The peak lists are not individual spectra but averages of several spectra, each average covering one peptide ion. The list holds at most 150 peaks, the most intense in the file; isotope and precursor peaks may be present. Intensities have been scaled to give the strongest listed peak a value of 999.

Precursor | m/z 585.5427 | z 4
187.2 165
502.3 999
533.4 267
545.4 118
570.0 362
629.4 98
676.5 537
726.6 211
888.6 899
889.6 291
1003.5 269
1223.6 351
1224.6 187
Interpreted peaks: {"502.3": "b9++", "545.4": "y5-H2O+", "676.5": "y6+", "726.6": "b13++", "888.6": "y8+", "889.6": "y8+ isotope", "1003.5": "b9+", "1223.6": "b11+", "1224.6": "b11+ isotope"}
Sequence: TGHLWAHEAYGVEPDIMTLAK (prob. 0.60)

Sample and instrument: The sample material stems from Zea mays. Ions fragmented via HCD. Expect fragment mass errors of up to 0.5 m/z.